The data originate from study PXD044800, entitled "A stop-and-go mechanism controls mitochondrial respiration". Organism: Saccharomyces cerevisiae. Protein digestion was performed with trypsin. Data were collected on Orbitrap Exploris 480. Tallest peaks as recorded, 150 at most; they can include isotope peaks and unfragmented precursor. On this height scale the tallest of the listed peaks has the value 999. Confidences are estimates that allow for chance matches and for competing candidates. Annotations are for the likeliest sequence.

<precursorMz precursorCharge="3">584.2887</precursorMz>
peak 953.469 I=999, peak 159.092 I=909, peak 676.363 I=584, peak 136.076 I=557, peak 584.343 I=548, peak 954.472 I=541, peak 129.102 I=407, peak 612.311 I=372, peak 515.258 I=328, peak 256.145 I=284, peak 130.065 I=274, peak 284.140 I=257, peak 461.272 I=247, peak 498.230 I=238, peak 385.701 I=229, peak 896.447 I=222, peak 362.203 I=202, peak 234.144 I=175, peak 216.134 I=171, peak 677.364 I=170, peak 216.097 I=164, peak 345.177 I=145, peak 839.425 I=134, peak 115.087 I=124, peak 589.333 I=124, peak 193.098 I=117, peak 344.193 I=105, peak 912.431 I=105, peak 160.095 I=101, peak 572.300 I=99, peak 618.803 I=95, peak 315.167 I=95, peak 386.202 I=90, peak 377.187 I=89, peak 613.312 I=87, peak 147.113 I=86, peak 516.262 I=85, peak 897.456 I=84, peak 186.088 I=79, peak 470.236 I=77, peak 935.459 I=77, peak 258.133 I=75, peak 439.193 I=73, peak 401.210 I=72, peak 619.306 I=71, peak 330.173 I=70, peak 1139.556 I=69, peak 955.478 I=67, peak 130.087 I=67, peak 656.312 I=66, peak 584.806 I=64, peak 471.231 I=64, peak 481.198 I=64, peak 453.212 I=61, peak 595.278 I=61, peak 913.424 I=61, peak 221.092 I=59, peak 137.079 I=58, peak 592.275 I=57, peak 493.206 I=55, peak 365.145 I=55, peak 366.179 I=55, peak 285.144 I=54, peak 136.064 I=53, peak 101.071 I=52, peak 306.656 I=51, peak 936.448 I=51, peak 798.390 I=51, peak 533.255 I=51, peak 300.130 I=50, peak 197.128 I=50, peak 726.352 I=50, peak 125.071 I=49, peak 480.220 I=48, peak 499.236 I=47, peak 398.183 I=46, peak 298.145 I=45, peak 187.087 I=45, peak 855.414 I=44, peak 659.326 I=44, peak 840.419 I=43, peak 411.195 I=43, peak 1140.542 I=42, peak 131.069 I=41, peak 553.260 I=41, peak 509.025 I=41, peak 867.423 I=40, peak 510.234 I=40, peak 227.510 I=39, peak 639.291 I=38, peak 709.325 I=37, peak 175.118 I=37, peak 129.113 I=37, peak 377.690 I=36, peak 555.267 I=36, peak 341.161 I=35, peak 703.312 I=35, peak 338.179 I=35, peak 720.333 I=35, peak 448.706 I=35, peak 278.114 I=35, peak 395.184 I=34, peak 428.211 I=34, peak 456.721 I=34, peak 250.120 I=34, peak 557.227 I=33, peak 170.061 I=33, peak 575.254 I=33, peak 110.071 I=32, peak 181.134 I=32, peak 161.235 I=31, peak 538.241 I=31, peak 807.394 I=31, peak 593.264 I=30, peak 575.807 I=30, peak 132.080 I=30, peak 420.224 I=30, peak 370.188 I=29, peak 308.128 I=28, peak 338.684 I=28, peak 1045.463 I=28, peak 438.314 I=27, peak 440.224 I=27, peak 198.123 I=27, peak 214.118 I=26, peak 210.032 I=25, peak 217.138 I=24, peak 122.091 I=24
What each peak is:
- 147.113: y1 +K
- 234.144: y2 +S
- 362.203: y3 +Q
- 461.272: y4 +V
- 589.333: y5 +Q
- 676.363: y6 +S
- 839.425: y7 +Y
- 420.224: y7++
- 896.447: y8 +G
- 953.469: y9 +G
- 1139.556: y10 +W
- 618.803: y11++ +P
- 216.134: b2 +SK
- 330.173: b3 +N
- 401.210: b4 +A
- 515.258: b5 +N
- 258.133: b5++
- 612.311: b6 +P
- 306.656: b6++
- 798.390: b7 +W
- 855.414: b8 +G
- 428.211: b8++
- 912.431: b9 +G
- 456.721: b9++
- 538.241: b10++ +Y
- 129.102: y1-H2O
- 130.087: y1-NH3
- 344.193: y3-H2O
- 345.177: y3-NH3
- 572.300: y5-NH3
- 659.326: y6-NH3
- 935.459: y9-H2O
- 936.448: y9-NH3
- 198.123: b2-H2O
- 498.230: b5-NH3
- 595.278: b6-NH3
- 298.145: b6-NH3++
- 186.088: internal-NA
- 193.098: internal-GY-CO
- 216.097: internal-SQ
- 221.092: internal-GY
- 256.145: internal-PW-CO
- 278.114: internal-GGY
- 284.140: internal-PW
- 300.130: internal-NAN
- 315.167: internal-SQV
- 341.161: internal-PWG
- 365.145: internal-GGYS
- 398.183: internal-NPW
- 101.071: imm(Q)
- 136.076: imm(Y)
- 159.092: imm(W)
- 137.079: imm(Y) M+1
- 160.095: imm(W) M+1
- 217.138: b2 M+1
- 285.144: internal-PW M+1
- 499.236: b5-NH3 M+1
- 516.262: b5 M+1
- 613.312: b6 M+1
- 619.306: y11++ M+1
- 677.364: y6 M+1
- 897.456: y8 M+1
- 954.472: y9 M+1
- 955.478: y9 M+2
Rank 1: SKNANPWGGYSQVQSK
Probability: 99%
PTMs: none; Intensity explained: 73%; Backbone bonds with an ion: 14 of 15; Order not shown by the fragments: S1-K2